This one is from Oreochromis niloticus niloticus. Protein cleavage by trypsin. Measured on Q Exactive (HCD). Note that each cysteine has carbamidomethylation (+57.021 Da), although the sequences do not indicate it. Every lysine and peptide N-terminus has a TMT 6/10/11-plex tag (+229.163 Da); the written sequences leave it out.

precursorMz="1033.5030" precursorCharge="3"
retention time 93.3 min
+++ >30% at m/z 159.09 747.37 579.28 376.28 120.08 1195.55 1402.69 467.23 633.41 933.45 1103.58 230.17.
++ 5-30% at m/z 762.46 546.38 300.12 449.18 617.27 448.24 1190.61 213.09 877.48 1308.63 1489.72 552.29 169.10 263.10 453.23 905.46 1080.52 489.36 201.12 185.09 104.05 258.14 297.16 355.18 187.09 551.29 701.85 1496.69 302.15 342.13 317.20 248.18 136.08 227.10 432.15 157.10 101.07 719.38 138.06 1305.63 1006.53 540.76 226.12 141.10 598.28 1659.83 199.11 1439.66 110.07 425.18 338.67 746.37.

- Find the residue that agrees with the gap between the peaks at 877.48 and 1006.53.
  The gap amounts to 129.05; the matching residue is glutamate (E) at residue mass 129.04.

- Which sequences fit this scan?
  SMMPAWFDLMGLSPDSPEDESGIK
Estimated confidence: high
Also possible: -

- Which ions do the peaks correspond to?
  104.05 = imm. M, 120.08 = imm. F, 141.10 = int PA-CO, 157.10 = int SP-CO, 159.09 = imm. W, 169.10 = int PA, 185.09 = int SP, 199.11 = int PE-CO, 201.12 = int LS, 213.09 = int PD, 227.10 = int PE, 230.17 = whole tag, 258.14 = int GLS, 263.10 = int FD, 300.12 = int SPD, 302.15 = int LMG, 317.20 = b1+, 342.13 = int PED, 355.18 = int PAW, 376.28 = y1+, 448.24 = b2+, 449.18 = int WFD, 489.36 = y2+, 546.38 = y3+, 551.29 = a3+, 552.29 = y8++, 579.28 = b3+, 617.27 = int PAWFD, 633.41 = y4+, 701.85 = y11++, 719.38 = a5+, 747.37 = b5+, 762.46 = y5+, 877.48 = y6+, 905.46 = a6+, 933.45 = b6+, 1006.53 = y7+, 1080.52 = b7+, 1103.58 = y8+, 1190.61 = y9+, 1195.55 = b8+, 1305.63 = y10+, 1308.63 = b9+, 1402.69 = y11+, 1439.66 = b10+, 1489.72 = y12+, 1496.69 = b11+, 1659.83 = y14+

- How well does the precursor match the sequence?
  m/z calculated: 1033.5024. Resulting error: +0.6 ppm.

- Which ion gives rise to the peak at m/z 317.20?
  Peak at m/z 317.20, assigned b1+: the first residue (S), charge 1+.

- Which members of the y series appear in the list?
  y1, y2, y3, y4, y5, y6, y7, y8, y9, y10, y11, y12 and y14.